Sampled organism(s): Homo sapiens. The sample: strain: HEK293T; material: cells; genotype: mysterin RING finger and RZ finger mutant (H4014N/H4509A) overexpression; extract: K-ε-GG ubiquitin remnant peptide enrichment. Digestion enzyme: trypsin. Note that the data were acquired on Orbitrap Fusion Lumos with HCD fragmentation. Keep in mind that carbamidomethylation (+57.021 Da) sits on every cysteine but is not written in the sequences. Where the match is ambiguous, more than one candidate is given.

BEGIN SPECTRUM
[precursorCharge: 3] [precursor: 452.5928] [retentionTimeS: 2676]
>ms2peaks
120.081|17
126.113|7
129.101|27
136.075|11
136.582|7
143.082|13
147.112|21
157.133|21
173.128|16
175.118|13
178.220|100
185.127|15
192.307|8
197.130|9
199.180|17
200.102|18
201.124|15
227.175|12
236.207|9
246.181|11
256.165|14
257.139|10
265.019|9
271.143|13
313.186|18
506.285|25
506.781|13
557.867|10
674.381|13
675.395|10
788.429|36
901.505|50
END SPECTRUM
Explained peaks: y1-H2O (129.101), b2 (143.082), y1 (147.112), y2 (246.181), b3 (256.165), int. IAQ (313.186), y8-H2O 2+ (506.285), y8-NH3 2+ (506.781), y5 (674.381), y6 (788.429), y7 (901.505)
Candidate: AAIAQLNGK[GG]EVK
Confidence: 0.99
Other contenders: none
Modified residues: a diglycine remnant of ubiquitin on K9
Chemical formula: C58H102N18O19
Monoisotopic mass: 1354.7569 Da
Error: -0.2 ppm
Intensity explained: 41%
Backbone bonds with an ion: 7 of 11
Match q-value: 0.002
Source protein: RNA-binding protein 14 (RBM14, Q96PK6)
Position in protein: 127-138
Organism: Homo sapiens
Measured neutral mass: 1354.757 Da